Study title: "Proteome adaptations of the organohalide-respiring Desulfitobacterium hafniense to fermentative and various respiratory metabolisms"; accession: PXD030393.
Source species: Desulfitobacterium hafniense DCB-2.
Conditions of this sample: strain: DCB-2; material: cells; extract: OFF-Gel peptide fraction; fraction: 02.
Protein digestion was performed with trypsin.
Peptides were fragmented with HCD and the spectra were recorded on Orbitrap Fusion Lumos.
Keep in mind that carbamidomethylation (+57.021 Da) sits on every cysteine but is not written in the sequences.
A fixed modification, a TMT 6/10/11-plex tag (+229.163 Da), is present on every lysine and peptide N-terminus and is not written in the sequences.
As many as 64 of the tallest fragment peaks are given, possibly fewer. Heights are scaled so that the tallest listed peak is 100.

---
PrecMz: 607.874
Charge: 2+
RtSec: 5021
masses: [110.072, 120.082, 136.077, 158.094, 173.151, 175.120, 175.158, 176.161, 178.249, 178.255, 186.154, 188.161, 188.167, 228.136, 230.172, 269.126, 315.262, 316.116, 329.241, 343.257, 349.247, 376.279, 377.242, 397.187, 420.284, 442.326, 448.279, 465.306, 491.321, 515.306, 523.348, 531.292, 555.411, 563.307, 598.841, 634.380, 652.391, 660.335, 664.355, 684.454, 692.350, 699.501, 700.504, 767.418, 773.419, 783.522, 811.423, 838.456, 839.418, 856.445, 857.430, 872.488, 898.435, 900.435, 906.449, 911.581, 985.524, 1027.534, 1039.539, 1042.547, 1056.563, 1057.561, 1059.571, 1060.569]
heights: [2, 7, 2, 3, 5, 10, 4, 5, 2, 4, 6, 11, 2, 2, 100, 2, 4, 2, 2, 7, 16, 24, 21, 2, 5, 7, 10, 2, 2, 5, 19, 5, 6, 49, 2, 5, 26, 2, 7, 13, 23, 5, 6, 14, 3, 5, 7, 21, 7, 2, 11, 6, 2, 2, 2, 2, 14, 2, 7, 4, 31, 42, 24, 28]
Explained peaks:
mz,ion
175.120,y1+
531.292,y4+
660.335,y5+
773.419,y6+
872.488,y7+
343.257,b1+
442.326,b2+
555.411,b3+
684.454,b4+
783.522,b5+
911.581,b6+
158.094,y1-NH3+
315.262,a1+
230.172,tag ion
Candidate peptides: {"LVLEVQER": "90%"}
Modifications: only the fixed ones | Molecular formula: C51[13C]4H96N13[15N]O16 | Theoretical neutral mass: 1213.7233 Da | Bond coverage: 7 of 7 | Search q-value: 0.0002 | Protein match: Polypeptide-transport-associated domain protein FtsQ-type (Dhaf_4059, B8FT53) | Residues: 94-101 | Observed mass: 1213.733 Da | Stretches of unproven order: none